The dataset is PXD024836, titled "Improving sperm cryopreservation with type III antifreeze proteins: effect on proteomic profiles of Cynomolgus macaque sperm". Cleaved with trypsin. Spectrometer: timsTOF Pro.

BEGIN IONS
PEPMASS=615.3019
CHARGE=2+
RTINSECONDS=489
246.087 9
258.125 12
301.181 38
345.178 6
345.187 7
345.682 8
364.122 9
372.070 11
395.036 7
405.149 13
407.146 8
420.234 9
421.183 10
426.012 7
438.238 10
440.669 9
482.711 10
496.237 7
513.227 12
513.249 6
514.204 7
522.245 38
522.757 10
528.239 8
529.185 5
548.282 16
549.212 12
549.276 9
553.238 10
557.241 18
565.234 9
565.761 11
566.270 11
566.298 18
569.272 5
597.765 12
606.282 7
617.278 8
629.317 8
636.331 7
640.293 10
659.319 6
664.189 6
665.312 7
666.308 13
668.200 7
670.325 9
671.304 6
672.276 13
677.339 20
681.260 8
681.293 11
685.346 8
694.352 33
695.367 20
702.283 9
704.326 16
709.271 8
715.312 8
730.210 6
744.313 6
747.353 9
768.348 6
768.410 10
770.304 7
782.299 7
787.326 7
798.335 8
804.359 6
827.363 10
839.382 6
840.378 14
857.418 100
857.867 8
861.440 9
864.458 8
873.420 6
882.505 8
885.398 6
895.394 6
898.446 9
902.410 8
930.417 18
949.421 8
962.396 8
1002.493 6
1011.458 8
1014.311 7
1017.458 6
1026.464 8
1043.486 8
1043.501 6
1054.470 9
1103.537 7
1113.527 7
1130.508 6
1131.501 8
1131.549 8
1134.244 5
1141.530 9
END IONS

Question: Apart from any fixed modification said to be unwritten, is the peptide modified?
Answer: No modifications to list.

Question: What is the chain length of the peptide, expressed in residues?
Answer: Peptide length = 10 residues.

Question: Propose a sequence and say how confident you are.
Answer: VSWYQQHPGK
Estimated probability: 99%

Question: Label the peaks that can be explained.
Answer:
ion	m/z
y7	857.418
y3	301.181
y8^2+	522.245
y6	694.352
y6-NH3	677.339
y5	566.298
y9-NH3^2+	557.241
y7-NH3	840.378
y9^2+	565.761
y4	438.238
y5-NH3	549.276
int SWYQ	565.234
b8	1026.464
a3	345.187
p-H2O^2+	606.282
y8	1043.501
y9	1130.508

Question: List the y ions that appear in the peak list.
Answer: y3, y4, y5, y6, y7, y8 and y9.